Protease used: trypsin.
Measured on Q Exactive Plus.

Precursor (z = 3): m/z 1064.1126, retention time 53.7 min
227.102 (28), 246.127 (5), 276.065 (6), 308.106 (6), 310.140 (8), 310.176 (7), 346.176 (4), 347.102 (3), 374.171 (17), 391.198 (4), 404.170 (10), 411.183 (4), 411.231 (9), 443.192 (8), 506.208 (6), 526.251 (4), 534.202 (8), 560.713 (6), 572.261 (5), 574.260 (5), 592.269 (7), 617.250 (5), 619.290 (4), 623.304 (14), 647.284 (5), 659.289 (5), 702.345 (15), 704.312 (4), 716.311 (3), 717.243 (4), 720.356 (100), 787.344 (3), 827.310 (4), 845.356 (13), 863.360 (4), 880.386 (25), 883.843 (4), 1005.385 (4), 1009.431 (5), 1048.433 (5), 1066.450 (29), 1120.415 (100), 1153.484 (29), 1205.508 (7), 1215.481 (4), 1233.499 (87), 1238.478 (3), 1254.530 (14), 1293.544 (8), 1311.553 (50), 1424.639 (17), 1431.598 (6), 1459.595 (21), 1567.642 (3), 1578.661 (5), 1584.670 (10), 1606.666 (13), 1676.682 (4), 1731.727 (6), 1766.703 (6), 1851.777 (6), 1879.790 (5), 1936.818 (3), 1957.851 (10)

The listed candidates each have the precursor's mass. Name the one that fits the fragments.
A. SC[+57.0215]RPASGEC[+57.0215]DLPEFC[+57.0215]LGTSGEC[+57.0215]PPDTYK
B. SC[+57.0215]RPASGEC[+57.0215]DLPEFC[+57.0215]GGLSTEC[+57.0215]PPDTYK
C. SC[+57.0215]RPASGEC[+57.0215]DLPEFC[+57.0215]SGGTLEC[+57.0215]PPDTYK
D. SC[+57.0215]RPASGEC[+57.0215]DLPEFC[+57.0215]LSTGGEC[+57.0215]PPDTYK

A, peptide SC[+57.0215]RPASGEC[+57.0215]DLPEFC[+57.0215]LGTSGEC[+57.0215]PPDTYK. The counts of b and y ions that match are 30 for A, 25 for B, 25 for C and 28 for D.

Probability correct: 99%
Matched peaks: [(1120.415, "b10"), (720.356, "y6"), (1233.499, "b11"), (1311.553, "y12"), (1153.484, "y10"), (1066.450, "y9"), (227.102, "int PE"), (880.386, "y7"), (1459.595, "b13"), (374.171, "int PEF"), (1424.639, "y13"), (702.345, "y6-H2O"), (1254.530, "y11"), (623.304, "y5"), (845.356, "b8"), (1606.666, "b14"), (1584.670, "y14"), (404.170, "b3"), (1957.851, "y17"), (1293.544, "y12-H2O"), (534.202, "int PEFC[+57.0215]"), (310.140, "int PPD"), (1205.508, "a11"), (310.176, "y2"), (1431.598, "a13"), (560.713, "b10 2+"), (1731.727, "y15"), (308.106, "int FC[+57.0215]"), (276.065, "int C[+57.0215]D"), (1766.703, "b15"), (1851.777, "a16"), (659.289, "b6"), (1009.431, "y8"), (617.250, "b11 2+"), (647.284, "int PEFC[+57.0215]L"), (572.261, "b5"), (1879.790, "b16"), (1578.661, "a14"), (1048.433, "y9-H2O"), (863.360, "y7-NH3"), (526.251, "y4"), (1005.385, "b9"), (704.312, "y13-NH3 2+"), (883.843, "b15 2+"), (1215.481, "b11-H2O"), (716.311, "b7"), (1936.818, "b17"), (1567.642, "y14-NH3"), (347.102, "int GEC[+57.0215]")]